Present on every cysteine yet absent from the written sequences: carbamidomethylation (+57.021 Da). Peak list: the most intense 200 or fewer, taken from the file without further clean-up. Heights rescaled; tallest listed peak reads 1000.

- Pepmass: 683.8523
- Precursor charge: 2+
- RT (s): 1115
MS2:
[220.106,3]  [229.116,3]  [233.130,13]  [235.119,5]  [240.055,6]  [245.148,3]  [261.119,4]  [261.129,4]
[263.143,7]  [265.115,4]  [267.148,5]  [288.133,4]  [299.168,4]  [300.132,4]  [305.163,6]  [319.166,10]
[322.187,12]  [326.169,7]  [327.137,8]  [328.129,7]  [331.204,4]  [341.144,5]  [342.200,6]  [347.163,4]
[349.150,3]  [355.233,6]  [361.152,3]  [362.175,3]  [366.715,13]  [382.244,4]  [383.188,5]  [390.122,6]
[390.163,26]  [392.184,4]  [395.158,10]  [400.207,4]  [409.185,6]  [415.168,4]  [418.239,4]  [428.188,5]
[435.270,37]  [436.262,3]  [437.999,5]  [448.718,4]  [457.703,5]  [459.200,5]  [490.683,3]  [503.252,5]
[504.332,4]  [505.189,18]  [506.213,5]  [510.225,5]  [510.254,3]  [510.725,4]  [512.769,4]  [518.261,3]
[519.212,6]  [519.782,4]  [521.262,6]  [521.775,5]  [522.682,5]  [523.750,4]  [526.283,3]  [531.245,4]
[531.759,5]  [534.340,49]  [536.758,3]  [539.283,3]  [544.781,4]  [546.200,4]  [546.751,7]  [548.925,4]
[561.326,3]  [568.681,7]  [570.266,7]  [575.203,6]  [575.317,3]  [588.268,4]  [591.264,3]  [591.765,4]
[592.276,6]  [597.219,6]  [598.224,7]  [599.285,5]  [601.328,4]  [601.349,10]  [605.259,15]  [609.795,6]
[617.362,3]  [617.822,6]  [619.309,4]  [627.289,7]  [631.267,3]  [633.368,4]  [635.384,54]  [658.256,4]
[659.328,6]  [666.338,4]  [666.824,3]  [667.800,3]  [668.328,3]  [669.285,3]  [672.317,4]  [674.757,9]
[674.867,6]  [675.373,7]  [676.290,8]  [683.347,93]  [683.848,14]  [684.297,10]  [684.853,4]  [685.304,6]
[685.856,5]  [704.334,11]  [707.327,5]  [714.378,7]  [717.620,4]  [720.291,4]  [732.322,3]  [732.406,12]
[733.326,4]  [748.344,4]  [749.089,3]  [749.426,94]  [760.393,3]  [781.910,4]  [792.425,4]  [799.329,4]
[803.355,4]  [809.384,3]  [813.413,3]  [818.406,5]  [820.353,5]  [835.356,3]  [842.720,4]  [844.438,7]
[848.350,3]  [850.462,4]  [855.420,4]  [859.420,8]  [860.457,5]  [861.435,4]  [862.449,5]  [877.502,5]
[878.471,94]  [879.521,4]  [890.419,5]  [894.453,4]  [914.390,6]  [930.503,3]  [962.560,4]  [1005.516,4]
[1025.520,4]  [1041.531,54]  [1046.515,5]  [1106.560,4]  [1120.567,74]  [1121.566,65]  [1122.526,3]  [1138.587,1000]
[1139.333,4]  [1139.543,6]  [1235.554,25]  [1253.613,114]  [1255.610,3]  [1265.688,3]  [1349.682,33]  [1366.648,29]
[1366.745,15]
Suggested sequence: IDPYENTVLFR (99%)
Modifications: none; Formula: C63H95N15O19; Precursor mass error: -2.1 ppm; Matched intensity: 67%; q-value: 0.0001; Species: Saccharomyces cerevisiae; Neutral mass: 1365.690 Da
Peak labels:
ion	m/z
b_2	229.116
internal-PY-CO	233.130
internal-PY	261.119
y_2-NH3	305.163
y_2	322.187
b_3	326.169
internal-PYE	390.163
y_3-NH3	418.239
y_3	435.270
internal-DPYE	505.189
y_4	534.340
internal-PYENT	605.259
y_5	635.384
parent²⁺	683.848
b_6	732.322
y_6-NH3	732.406
y_6	749.426
y_7-H2O	860.457
y_7	878.471
y_8	1041.531
y_9-H2O	1120.567
y_9-H2O+i	1121.566
y_9	1138.587
y_10	1253.613

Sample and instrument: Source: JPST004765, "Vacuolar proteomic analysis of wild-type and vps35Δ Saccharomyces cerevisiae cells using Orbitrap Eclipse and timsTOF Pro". The sample comes from Saccharomyces cerevisiae. The sample: strain: BY4741; material: isolated vacuoles; genotype: vps35 deletion; time: stationary phase. Proteolysis: trypsin.